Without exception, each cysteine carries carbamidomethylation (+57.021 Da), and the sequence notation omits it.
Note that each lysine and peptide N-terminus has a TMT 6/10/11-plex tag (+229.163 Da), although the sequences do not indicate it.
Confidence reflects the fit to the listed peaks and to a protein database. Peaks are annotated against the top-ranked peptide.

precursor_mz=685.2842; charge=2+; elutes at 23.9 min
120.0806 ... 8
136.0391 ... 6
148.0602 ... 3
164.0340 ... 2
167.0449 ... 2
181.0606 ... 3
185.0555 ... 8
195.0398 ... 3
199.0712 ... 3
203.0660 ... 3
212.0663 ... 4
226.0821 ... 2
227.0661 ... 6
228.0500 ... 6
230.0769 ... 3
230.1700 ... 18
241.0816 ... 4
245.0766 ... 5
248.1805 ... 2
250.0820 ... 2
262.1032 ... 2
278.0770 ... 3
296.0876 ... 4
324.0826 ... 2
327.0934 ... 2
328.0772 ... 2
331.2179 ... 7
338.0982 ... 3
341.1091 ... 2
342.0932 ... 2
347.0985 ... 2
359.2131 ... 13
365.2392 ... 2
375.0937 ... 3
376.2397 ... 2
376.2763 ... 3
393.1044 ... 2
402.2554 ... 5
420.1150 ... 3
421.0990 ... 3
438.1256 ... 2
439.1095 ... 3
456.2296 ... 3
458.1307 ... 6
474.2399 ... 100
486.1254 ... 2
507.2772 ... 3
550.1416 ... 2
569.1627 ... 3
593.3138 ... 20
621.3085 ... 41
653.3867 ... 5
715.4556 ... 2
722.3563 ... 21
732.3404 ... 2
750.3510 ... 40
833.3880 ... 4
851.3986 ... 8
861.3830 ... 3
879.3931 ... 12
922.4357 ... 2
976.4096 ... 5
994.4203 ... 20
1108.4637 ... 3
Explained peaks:
mz,ion
148.0602,y1 +E
262.1032,y2 +N
359.2131,b1 +E
474.2399,b2 +D
621.3085,b3 +F
750.3510,b4 +E
879.3931,b5 +E
994.4203,b6 +D
1108.4637,b7 +N
245.0766,y2-NH3
456.2296,b2-H2O
732.3404,b4-H2O
861.3830,b5-H2O
976.4096,b6-H2O
331.2179,a1
593.3138,a3
722.3563,a4
851.3986,a5
230.0769,internal DN
120.0806,immonium F
230.1700,whole tag
Interpretation: EDFEEDNNE
Conf.: firm, 99%
Next best: n/a
Molecular formula: C53[13C]4H81N12[15N]O26
Calculated monoisotopic mass: 1368.5520 Da
Explained intensity: 71%
Bonds covered: 8 of 8
Source protein: Ankyrin 2 (Ank2, A0A0G2KAS9)
Residues: 4005-4013
Measured neutral mass: 1368.554 Da
Order taken from the database: none

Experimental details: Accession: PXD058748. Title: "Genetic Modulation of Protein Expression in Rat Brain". Sample organism: Rattus norvegicus. Conditions of this sample: material: whole brain. Digestion of the proteins employed trypsin. Note that the data were acquired on Orbitrap Fusion with HCD fragmentation.